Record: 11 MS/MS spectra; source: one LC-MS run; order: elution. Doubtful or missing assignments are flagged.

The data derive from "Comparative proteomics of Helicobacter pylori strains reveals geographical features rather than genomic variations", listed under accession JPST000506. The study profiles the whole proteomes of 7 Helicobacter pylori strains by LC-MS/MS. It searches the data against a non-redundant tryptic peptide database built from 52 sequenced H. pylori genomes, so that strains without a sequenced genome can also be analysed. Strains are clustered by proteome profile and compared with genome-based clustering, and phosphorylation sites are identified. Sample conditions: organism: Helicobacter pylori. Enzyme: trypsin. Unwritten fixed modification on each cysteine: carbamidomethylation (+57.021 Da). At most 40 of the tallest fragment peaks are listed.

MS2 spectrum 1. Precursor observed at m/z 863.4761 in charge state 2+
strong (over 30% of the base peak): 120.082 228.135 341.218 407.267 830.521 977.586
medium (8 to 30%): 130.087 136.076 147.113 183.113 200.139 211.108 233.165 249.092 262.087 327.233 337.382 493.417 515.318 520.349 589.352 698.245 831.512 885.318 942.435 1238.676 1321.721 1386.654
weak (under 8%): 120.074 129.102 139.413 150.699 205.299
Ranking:
#1 INLFNM(ox)FPNVIFLK: 0.80
#2 INLFNM(ox)FPNVIFIK: 0.20
Peak labels (best match): imm(F) 120.082 | y1-H2O 129.102 | y1-NH3 130.087 | y1 147.113 | a2 200.139 | b2-NH3 211.108 | b2 228.135 | internal NM(ox) 262.087 | b3 341.218 | y3 407.267 | y4 520.349 | y7 830.521 | y8 977.586 | y10 1238.676

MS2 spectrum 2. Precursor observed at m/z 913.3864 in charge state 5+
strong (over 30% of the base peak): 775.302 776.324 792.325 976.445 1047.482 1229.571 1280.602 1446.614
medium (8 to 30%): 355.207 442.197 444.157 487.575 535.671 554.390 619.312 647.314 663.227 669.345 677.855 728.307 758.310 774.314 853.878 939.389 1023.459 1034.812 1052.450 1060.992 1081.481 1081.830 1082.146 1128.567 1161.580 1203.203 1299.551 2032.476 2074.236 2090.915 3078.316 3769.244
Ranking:
#1 EMNSSNLYMSM(ox)SSWCYTHSLDGSGLFLFDHAAEEYEHAK selected as M+2: 0.60
#2 EMNSSNLYM(ox)SMSSWCYTHSLDGSGLFLFDHAAEEYEHAK selected as M+2: 0.25
Peak labels (best match): y3 355.207 | b4-H2O 444.157 | y5 647.314 | b6 663.227 | b7-H2O 758.310 | b7 776.324 | y14++ 853.878 | b8 939.389 | y8 976.445 | y9 1047.482 | y11 1299.551 | y12 1446.614

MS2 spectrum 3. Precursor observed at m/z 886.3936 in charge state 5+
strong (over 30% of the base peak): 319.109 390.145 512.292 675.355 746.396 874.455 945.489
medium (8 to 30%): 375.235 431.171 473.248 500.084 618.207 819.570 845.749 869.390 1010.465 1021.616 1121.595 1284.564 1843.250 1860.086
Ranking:
#1 MGNTN(deam)MIDSMIHDGLWDAFNDYHMGITADNVAQAYHISR selected as M+2: 0.15
#2 MGN(deam)TNMIDSMIHDGLWDAFNDYHMGITADNVAQAYHISR selected as M+2: 0.15
#3 MGNTNMIDSMIHDGLWDAFN(deam)DYHMGITADNVAQAYHISR selected as M+2: 0.15
#4 MGNTNMIDSMIHDGLWDAFNDYHMGITADN(deam)VAQAYHISR selected as M+2: 0.10
#5 something else: 0.45
Peak labels (best match): y3 375.235 | y8++ 473.248 | y4 512.292 | y5 675.355 | y6 746.396 | y7 874.455 | y8 945.489

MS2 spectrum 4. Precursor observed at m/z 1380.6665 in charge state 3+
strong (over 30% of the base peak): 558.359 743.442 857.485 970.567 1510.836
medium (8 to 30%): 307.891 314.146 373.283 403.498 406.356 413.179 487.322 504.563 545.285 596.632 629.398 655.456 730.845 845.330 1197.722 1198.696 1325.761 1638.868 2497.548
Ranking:
#1 N(deam)GASGTSDATGQNGQTYSQSAIQYLQGQQNILNNAANLLK: 0.55
#2 NGASGTSDATGQN(deam)GQTYSQSAIQYLQGQQNILNNAANLLK: 0.25
#3 something else: 0.20
Peak labels (best match): internal QGQ 314.146 | y3 373.283 | y4 487.322 | y5 558.359 | y6 629.398 | y7 743.442 | b10-H2O 845.330 | y8 857.485 | y9 970.567 | y12 1325.761 | y14 1510.836 | y15 1638.868

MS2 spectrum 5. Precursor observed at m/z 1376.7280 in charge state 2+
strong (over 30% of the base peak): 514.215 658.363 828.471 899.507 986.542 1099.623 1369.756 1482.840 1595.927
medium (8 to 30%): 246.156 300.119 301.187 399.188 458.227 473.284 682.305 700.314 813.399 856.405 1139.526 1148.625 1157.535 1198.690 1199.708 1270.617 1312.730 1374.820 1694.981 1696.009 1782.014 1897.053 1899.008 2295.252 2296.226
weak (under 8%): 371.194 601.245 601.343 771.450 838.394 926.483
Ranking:
#1 ASSLEPSDVDSVILGNVLGAGLGQNIAR: 0.90
Molecular formula: C117H198N34O42 | Source protein: Acetyl CoA acetyltransferase (BCM300_00725, A0A238GUZ9) | Protein positions: 40-67
Peak labels: y2 246.156 | y4 473.284 | y5 601.343 | y6 658.363 | y7 771.450 | y8 828.471 | y9 899.507

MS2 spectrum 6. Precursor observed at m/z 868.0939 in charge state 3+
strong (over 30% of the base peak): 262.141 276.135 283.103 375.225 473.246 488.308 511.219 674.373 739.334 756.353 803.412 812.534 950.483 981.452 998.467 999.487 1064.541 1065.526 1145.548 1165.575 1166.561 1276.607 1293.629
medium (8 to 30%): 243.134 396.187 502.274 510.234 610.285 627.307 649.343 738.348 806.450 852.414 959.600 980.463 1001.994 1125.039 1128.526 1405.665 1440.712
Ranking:
#1 QGNLEVELEFFQTNFEGEIIDK selected as M+3: 0.85
#2 something else: 0.15
Molecular formula: C117H175N27O40 | Source protein: 3-dehydroquinate dehydratase (aroQ, A0AB36KC54) | Protein positions: 40-61
Peak labels: internal LE 243.134 | y2 262.141 | internal FQ 276.135 | b3-NH3 283.103 | y3 375.225 | b4-NH3 396.187 | y4 488.308 | y6 674.373 | y7 803.412 | y8 950.483 | y9 1064.541 | y10 1165.575 | y11-NH3 1276.607 | y11 1293.629 | y12 1440.712

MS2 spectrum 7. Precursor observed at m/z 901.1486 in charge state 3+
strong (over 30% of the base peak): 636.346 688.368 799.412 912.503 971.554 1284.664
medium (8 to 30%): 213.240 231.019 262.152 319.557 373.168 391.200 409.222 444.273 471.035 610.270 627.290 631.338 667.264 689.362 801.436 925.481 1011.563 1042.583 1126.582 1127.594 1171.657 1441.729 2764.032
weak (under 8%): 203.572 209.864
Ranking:
#1 SIAQNAQNIFQALMQAGILGGLANEK selected as M+1: 0.40
#2 AIAQNAQNIFQALM(ox)QAGILGGLANEK selected as M+1: 0.20
#3 something else: 0.40
Peak labels (best match): y3-NH3 373.168 | y6 631.338 | y7 688.368 | y8 801.436 | y10 971.554 | y11 1042.583 | y13-NH3 1284.664

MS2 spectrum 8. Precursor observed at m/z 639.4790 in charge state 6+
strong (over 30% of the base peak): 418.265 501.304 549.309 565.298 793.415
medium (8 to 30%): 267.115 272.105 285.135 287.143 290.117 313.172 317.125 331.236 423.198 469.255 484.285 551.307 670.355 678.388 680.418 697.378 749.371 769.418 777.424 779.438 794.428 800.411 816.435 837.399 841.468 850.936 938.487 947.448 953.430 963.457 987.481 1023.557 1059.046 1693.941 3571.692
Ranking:
#1 SLMNMALLFHDHVVHFYTLHGLDWCDIM(ox)SALK selected as M+1: 0.45
#2 SLMN(deam)MALLFHDHVVHFYTLHGLDWCDIM(ox)SALK: 0.10
#3 something else: 0.45
Peak labels (best match): y3 331.236 | y4 418.265 | internal HGLD 423.198 | y5-CH4SO 501.304 | y5 565.298 | y6 678.388 | y7 793.415 | y8 953.430 | b30 3571.692

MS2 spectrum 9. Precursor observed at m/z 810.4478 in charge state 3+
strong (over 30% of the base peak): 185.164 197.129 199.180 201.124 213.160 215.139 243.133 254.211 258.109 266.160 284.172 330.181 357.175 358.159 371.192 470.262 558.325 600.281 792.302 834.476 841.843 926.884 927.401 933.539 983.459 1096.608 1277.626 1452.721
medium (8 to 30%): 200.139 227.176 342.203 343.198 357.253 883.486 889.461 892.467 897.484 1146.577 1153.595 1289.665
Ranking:
#1 LSFLPQIDLSAFYVYLSNPIK selected as M+1: 0.90
Molecular formula: C118H178N24O31
Peak labels: b2 201.124 | b3-H2O 330.181 | y3 357.253 | b5 558.325 | y7 834.476 | b8-NH3 897.484 | y8 933.539 | y9 1096.608

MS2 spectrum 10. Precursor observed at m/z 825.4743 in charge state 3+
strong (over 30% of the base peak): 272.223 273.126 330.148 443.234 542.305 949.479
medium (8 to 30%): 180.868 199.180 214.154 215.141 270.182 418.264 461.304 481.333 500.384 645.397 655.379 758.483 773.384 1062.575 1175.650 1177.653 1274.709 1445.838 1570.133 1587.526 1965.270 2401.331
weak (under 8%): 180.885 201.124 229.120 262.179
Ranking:
#1 (fo)-MLGLVLLYVGIVLISNGICGLTK: 0.40
#2 something else: 0.60
Peak labels: y4-NH3++ 201.124 | internal LT 215.141 | internal GLV 270.182 | b2 273.126 | b3 330.148 | y4 418.264 | b4 443.234 | b5 542.305 | b6 655.379 | y9 949.479 | y10 1062.575 | y11 1175.650 | y12 1274.709

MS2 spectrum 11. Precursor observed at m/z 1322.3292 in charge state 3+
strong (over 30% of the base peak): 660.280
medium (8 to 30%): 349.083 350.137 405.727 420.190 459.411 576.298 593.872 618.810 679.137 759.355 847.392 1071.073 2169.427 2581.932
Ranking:
#1 SDFLIIENVGNLVCPSSYNLGAAMNIVLLSVPEGDDK selected as M+1: 0.35
#2 SDFLIIENVGNLVCPSSYNLGAAMN(deam)IVLLSVPEGDDK: 0.05
#3 SDFLIIENVGNLVCPSSYN(deam)LGAAMNIVLLSVPEGDDK: 0.05
#4 SDFLIIENVGN(deam)LVCPSSYNLGAAMNIVLLSVPEGDDK: 0.05
#5 something else: 0.50
Peak labels (best match): b3 350.137 | b5 576.298 | y6 660.280 | y7 759.355